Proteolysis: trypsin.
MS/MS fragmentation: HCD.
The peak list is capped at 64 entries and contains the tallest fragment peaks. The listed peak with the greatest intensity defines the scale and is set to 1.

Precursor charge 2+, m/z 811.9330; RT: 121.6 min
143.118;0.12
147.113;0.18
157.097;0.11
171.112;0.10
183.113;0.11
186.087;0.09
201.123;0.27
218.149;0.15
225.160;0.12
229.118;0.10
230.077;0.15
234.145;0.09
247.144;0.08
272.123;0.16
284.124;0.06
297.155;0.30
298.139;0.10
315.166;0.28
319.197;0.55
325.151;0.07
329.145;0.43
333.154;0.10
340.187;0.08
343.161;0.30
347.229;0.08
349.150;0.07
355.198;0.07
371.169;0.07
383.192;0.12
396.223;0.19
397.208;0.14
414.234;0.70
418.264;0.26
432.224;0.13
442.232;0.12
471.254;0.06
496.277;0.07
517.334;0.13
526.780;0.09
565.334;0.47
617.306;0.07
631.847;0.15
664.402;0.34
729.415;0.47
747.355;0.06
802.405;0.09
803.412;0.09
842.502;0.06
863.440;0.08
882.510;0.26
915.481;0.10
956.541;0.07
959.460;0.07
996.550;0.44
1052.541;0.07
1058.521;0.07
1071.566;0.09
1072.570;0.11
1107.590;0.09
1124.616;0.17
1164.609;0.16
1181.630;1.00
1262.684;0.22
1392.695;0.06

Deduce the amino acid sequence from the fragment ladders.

Taking the precursor at m/z 811.9330 with its charge of 2+, we get a neutral mass of 1621.851 Da.

y series, read from the C-terminus, beginning at water plus a proton (19.018):
y1 147.113: +128.095 = K
y2 218.149: +71.036 = A
y3 319.197: +101.048 = T
y4 418.264: +99.067 = V
y5 565.334: +147.070 = F
y6 664.402: +99.068 = V
y8 882.510: +218.108 = a gap (could be A + F, in either order)
y9 996.550: +114.040 = N
y10 1124.616: +128.066 = Q
y11 1181.630: +57.014 = G
Last y ion to whole peptide (MH+): 441.23 = a stretch that the mass alone does not identify

For the b series, read from the N-terminus and start from a proton (1.007):
b? 157.097: +156.090 = a gap (could be R, or G + V, in either order)
b? 272.123: +115.026 = tentatively D
b? 329.145: +57.022 = G
b? 442.232: +113.087 = L/I
b? 959.460: +517.228 = a stretch that the mass alone does not identify
b? 1058.521: +99.061 = V

Partial sequence: [156.090 Da][115.026 Da]GLGQN[218.108 Da]VFVTAK. Leu and Ile weigh the same, so both are written L.

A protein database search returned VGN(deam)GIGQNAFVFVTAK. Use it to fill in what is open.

156.090 Da is VG, whose residues add up to 156.090.
115.026 Da is N(deam), whose residues add up to 115.027.
218.108 Da is AF, whose residues add up to 218.106.
The peptide's calculated mass is 1621.846 Da.

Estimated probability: 99%
Peak identities:
1181.63: y11
414.23: a5
319.20: y3
565.33: y5
996.55: y9
329.15: b4
664.40: y6
343.16: int. GN(deam)GI
201.12: y2-NH3
418.26: y4
882.51: y8
147.11: y1
1124.62: y10
272.12: b3
1164.61: y11-NH3
218.15: y2
230.08: int. GN(deam)G
432.22: int. NAFV
143.12: int. GI-CO
442.23: b5
157.10: b2
333.15: int. NAF
171.11: int. GI
1107.59: y10-NH3
803.41: p-NH3(2+)
186.09: int. GQ
247.14: int. FV
1058.52: b11
371.17: int. GQNA
959.46: b10